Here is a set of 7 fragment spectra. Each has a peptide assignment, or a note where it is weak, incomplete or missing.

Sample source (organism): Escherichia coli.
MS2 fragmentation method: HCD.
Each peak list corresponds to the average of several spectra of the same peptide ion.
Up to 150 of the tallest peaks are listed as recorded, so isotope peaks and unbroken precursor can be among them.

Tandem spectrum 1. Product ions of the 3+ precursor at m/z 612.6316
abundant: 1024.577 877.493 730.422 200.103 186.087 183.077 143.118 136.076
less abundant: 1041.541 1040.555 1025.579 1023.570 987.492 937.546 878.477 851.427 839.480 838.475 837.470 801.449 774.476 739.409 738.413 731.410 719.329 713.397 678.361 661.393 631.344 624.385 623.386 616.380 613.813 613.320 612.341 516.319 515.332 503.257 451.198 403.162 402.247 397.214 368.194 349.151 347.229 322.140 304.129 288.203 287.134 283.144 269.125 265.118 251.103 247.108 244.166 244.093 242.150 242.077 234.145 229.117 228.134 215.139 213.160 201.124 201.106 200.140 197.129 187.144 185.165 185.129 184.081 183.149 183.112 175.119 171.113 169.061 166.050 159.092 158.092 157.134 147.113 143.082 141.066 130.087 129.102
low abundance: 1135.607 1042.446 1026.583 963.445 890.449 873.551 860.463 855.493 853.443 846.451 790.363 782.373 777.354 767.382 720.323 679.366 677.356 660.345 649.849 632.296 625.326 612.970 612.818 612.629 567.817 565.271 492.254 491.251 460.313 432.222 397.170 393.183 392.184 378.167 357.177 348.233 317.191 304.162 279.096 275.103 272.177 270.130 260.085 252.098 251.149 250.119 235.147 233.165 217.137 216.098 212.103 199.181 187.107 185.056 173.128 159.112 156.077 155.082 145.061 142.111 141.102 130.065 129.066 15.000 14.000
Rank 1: TLMNTIIN(+0.98)GSASEADAAR - 0.65; or TLMN(+0.98)TIINGSASEADAAR - 0.20
The site of the modification is ambiguous.
Organism: Escherichia coli
Labelled peaks under the best match: y1-NH3+ = 158.092 | y1+ = 175.119 | a2+ = 187.144 | b2-H2O+ = 197.129 | b2+ = 215.139 | y3+ = 317.191 | y4+ = 432.222 | y5+ = 503.257 | prec+++ = 612.629 | prec+++ iso1 = 612.970 | y6+ = 632.296 | y7+ = 719.329 | y7+ iso1 = 720.323 | y8+ = 790.363

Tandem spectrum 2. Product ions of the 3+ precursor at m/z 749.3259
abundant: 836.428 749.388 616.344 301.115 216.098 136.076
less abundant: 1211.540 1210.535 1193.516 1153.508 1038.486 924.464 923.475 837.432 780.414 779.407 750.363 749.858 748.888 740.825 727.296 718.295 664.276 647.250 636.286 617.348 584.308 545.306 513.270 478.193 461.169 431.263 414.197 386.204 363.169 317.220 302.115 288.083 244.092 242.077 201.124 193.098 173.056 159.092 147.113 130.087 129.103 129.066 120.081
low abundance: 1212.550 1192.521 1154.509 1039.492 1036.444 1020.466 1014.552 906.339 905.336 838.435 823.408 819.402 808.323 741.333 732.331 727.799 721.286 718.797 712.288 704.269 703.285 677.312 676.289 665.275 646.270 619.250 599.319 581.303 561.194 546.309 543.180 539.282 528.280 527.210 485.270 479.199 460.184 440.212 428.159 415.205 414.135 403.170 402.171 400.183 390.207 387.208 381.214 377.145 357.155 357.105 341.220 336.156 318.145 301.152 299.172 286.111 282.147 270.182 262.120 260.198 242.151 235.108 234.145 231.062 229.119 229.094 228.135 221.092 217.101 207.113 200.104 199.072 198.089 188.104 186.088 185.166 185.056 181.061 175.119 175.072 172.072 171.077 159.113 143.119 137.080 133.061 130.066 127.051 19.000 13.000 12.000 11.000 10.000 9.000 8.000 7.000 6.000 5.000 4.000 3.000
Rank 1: TNFDWGSDLGDDSGYANNGIK - 0.99
Matched intensity: 60%
Labelled peaks: imm(F) = 120.081 | y1-H2O+ = 129.103 | y1-NH3+ = 130.087 | imm(Y) = 136.076 | imm(Y) iso1 = 137.080 | y1+ = 147.113 | imm(W) = 159.092 | y3++ = 159.113 | NG internal = 172.072 | GD internal = 173.056 | AN internal = 186.088 | a2+ = 188.104 | GY-CO internal = 193.098 | b2-H2O+ = 198.089 | b2-NH3+ = 199.072 | DL-CO internal = 201.124 | YA-CO internal = 207.113 | b2+ = 216.098 | b2+ iso1 = 217.101 | GY internal = 221.092 | NN internal = 229.094 | DL internal = 229.119 | DD internal = 231.062 | YA internal = 235.108 | y2+ = 260.198 | NF internal = 262.120 | NNG internal = 286.111 | GDD internal = 288.083 | DW internal = 302.115 | y3+ = 317.220 | ANNG internal = 357.155 | b3+ = 363.169 | NFD internal = 377.145 | y7++ = 390.207 | y4+ = 431.263 | b4-H2O+ = 460.184 | b4-NH3+ = 461.169 | b4+ = 478.193 | b4+ iso1 = 479.199 | y5-NH3+ = 528.280 | y5+ = 545.306 | y5+ iso1 = 546.309 | y6-NH3+ = 599.319 | y6+ = 616.344 | y6+ iso1 = 617.348 | a5+ = 636.286 | b5-H2O+ = 646.270 | b5-NH3+ = 647.250 | b5+ = 664.276 | b5+ iso1 = 665.275 | b6-H2O+ = 703.285 | b6-NH3+ = 704.269 | y7+ = 779.407 | y7+ iso1 = 780.414 | b7+ = 808.323 | y8-NH3+ = 819.402 | y8+ = 836.428 | y8+ iso1 = 837.432 | y8+ iso2 = 838.435 | b8-H2O+ = 905.336 | b8-H2O+ iso1 = 906.339 | y10-H2O+ = 1020.466 | b9+ = 1036.444 | y10+ = 1038.486 | y10+ iso1 = 1039.492 | y11+ = 1153.508 | y11+ iso1 = 1154.509 | y12-H2O+ = 1192.521 | y12-NH3+ = 1193.516 | y12+ = 1210.535 | y12+ iso1 = 1211.540 | y12+ iso2 = 1212.550

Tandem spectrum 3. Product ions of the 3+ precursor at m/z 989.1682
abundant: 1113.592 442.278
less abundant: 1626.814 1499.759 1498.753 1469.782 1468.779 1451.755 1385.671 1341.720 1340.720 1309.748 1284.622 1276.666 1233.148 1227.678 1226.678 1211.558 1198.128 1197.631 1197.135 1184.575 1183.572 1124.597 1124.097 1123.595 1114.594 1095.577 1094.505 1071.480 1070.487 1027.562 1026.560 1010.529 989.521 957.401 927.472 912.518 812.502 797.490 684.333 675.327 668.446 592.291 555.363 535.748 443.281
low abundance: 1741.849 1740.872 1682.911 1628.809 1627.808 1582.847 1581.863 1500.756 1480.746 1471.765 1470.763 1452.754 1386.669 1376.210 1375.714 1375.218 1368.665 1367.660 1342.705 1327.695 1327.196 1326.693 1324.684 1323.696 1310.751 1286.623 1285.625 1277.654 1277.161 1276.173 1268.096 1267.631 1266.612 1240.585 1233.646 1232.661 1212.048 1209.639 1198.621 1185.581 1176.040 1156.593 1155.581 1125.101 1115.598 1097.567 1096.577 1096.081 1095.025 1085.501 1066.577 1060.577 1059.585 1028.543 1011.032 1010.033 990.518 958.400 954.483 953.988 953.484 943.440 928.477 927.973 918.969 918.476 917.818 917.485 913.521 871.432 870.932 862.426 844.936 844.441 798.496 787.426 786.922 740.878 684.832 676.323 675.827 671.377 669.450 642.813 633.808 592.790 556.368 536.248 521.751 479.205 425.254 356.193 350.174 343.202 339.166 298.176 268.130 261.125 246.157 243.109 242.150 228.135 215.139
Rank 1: TDPTSAFGGIIAFN(+0.98)RELDAETAQAIISR - 0.90
Matched intensity: 20%; Organism: Escherichia coli
Labelled peaks: y14++ = 786.922 | y14++ iso1 = 787.426 | y15++ = 844.441 | y15++ iso1 = 844.936 | y17++ = 953.484 | y17++ iso1 = 953.988 | y17++ iso2 = 954.483 | y18++ = 1010.033 | y18++ iso1 = 1010.529 | y18++ iso2 = 1011.032 | y10+ = 1059.585 | y10+ iso1 = 1060.577 | y19++ = 1066.577 | y21++ = 1123.595 | y21++ iso1 = 1124.097 | y21++ iso2 = 1124.597 | y21++ iso3 = 1125.101 | y22++ = 1197.135 | y22++ iso1 = 1197.631 | y22++ iso2 = 1198.128 | y22++ iso3 = 1198.621 | y23++ = 1232.661 | y23++ iso1 = 1233.148 | y23++ iso2 = 1233.646 | y24++ = 1276.173 | y24++ iso1 = 1276.666 | y24++ iso2 = 1277.161 | y24++ iso3 = 1277.654 | y25++ = 1326.693 | y25++ iso1 = 1327.196 | y25++ iso2 = 1327.695 | y26++ = 1375.218 | y26++ iso1 = 1375.714 | y26++ iso2 = 1376.210

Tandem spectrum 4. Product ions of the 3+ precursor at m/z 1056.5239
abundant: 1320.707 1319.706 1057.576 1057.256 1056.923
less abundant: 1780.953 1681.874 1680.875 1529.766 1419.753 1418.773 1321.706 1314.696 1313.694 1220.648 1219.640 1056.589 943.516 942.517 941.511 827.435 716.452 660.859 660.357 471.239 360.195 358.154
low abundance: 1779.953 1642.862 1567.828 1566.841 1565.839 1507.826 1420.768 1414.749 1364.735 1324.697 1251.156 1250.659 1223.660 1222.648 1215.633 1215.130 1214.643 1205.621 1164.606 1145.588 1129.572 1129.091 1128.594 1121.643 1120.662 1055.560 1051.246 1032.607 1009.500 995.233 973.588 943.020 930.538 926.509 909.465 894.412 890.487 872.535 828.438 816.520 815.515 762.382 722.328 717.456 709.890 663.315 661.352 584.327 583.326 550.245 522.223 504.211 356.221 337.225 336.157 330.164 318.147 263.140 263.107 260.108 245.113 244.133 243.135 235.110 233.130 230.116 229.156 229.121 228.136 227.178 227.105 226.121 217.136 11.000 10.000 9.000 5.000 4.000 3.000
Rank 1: TSFADFATAFTEVVDFVPYEDSLKQLAR - 0.90
Matched intensity: 35%; Organism: Escherichia coli
Labelled peaks: ATA-H2O internal = 226.121 | ATA internal = 244.133 | b3-H2O+ = 318.147 | TEV internal = 330.164 | b3+ = 336.157 | VPY internal = 360.195 | b5-H2O+ = 504.211 | b5+ = 522.223 | y11++ = 660.357 | y11++ iso1 = 660.859 | y11++ iso2 = 661.352 | y12++ = 709.890 | b7-H2O+ = 722.328 | y7+ = 815.515 | y7+ iso1 = 816.520 | b9-H2O+ = 894.412 | y8+ = 930.538 | y19++ = 1128.594 | y19++ iso1 = 1129.091 | y10-NH3+ = 1205.621 | y21++ = 1214.643 | y21++ iso1 = 1215.130 | y21++ iso2 = 1215.633 | y10+ = 1222.648 | y10+ iso1 = 1223.660 | y11+ = 1319.706 | y11+ iso1 = 1320.707 | y11+ iso2 = 1321.706 | y12+ = 1418.773 | y12+ iso1 = 1419.753 | y12+ iso2 = 1420.768 | y13+ = 1565.839 | y13+ iso1 = 1566.841 | y13+ iso2 = 1567.828 | y14+ = 1680.875 | y14+ iso1 = 1681.874 | y15+ = 1779.953 | y15+ iso1 = 1780.953

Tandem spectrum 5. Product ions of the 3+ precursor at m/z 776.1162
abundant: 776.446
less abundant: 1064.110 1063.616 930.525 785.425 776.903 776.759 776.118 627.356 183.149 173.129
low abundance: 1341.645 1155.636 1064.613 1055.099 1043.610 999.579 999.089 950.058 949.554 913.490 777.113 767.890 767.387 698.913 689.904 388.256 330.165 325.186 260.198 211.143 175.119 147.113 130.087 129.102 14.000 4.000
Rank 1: TVEVTLRQLDKLNSLLDGALK - 0.90
Matched intensity: 69%; Organism: Escherichia coli
Labelled peaks: y1-H2O+ = 129.102 | y1-NH3+ = 130.087 | y1+ = 147.113 | a2+ = 173.129 | y2+ = 260.198 | b3+ = 330.165 | y4+ = 388.256 | b12-H2O++ = 689.904 | b12++ = 698.913 | prec+++ = 776.118 | prec+++ iso1 = 776.446 | y9+ = 930.525 | y17++ = 949.554 | y17++ iso1 = 950.058 | y18++ = 999.089 | y18++ iso1 = 999.579 | y10+ = 1043.610 | y19-NH3++ = 1055.099 | y19++ = 1063.616 | y19++ iso1 = 1064.110 | y19++ iso2 = 1064.613 | b10+ = 1155.636

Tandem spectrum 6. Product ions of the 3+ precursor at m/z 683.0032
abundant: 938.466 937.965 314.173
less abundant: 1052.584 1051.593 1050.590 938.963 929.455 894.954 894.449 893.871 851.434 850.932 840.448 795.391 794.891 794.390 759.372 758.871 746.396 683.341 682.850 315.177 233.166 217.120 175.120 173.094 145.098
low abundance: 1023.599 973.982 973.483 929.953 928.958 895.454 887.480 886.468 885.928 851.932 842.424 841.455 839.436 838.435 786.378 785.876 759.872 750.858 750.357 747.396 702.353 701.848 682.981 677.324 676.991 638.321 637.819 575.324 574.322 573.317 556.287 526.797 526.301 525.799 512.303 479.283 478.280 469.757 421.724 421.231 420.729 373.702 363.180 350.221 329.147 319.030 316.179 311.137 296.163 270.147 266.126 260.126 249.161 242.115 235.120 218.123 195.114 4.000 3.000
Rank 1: TASSLANQYHIDSEQARR - 0.99
Matched intensity: 53%; Organism: Escherichia coli
Labelled peaks: a2+ = 145.098 | b2+ = 173.094 | y1+ = 175.120 | b3-H2O+ = 242.115 | b3+ = 260.126 | b4-H2O+ = 329.147 | y6++ = 373.702 | y4-H2O+ = 512.303 | y9++ = 556.287 | y10++ = 637.819 | y10++ iso1 = 638.321 | y11++ = 701.848 | y11++ iso1 = 702.353 | y6+ = 746.396 | y6+ iso1 = 747.396 | y12++ = 758.871 | y12++ iso1 = 759.372 | y12++ iso2 = 759.872 | y13-NH3++ = 785.876 | y13-NH3++ iso1 = 786.378 | y13++ = 794.390 | y13++ iso1 = 794.891 | y13++ iso2 = 795.391 | y14-NH3++ = 842.424 | y14++ = 850.932 | y14++ iso1 = 851.434 | y14++ iso2 = 851.932 | y15-NH3++ = 885.928 | y15++ = 894.449 | y15++ iso1 = 894.954 | y15++ iso2 = 895.454 | y16-H2O++ = 928.958 | y16-NH3++ = 929.455 | y16-NH3++ iso1 = 929.953 | y16++ = 937.965 | y16++ iso1 = 938.466 | y16++ iso2 = 938.963 | y17++ = 973.483 | y17++ iso1 = 973.982

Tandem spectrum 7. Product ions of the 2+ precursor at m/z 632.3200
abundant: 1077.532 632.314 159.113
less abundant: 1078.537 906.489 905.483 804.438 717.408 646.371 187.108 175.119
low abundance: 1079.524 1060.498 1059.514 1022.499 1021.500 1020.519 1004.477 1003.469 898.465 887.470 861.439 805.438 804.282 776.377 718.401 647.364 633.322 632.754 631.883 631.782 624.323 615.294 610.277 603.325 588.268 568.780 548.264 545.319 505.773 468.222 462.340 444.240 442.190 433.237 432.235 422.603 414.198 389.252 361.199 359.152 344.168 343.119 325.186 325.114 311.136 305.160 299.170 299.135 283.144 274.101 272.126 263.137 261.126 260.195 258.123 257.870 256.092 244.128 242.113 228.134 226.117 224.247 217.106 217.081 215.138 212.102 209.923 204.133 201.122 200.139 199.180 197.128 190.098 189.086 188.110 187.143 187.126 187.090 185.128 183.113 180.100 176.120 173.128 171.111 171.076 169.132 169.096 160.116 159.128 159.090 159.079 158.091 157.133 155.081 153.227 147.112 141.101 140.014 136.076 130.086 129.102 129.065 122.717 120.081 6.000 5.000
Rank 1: SVGDTSATLAWR - 0.99
Matched intensity: 75%
Labelled peaks: LA-CO internal = 157.133 | y1-NH3+ = 158.091 | SA internal = 159.079 | imm(W) = 159.090 | a2+ = 159.113 | a2+ iso1 = 160.116 | b2-H2O+ = 169.096 | TS-H2O internal = 171.076 | y1+ = 175.119 | y1+ iso1 = 176.120 | LA internal = 185.128 | b2+ = 187.108 | TL-CO internal = 187.143 | b2+ iso1 = 188.110 | TS internal = 189.086 | TL-H2O internal = 197.128 | TL internal = 215.138 | DT internal = 217.081 | b3-H2O+ = 226.117 | b3+ = 244.128 | GDT-H2O internal = 256.092 | AW internal = 258.123 | VGD internal = 272.126 | GDT internal = 274.101 | y2-NH3+ = 344.168 | b4+ = 359.152 | y2+ = 361.199 | y3+ = 432.235 | y3+ iso1 = 433.237 | b5-H2O+ = 442.190 | y8-H2O++ = 444.240 | y4+ = 545.319 | prec++ = 632.314 | y5+ = 646.371 | y5+ iso1 = 647.364 | y6+ = 717.408 | y6+ iso1 = 718.401 | y7+ = 804.438 | y7+ iso1 = 805.438 | y8-H2O+ = 887.470 | y8+ = 905.483 | y8+ iso1 = 906.489 | y9+ = 1020.519 | y10-H2O+ = 1059.514 | y10-NH3+ = 1060.498 | y10+ = 1077.532 | y10+ iso1 = 1078.537 | y10+ iso2 = 1079.524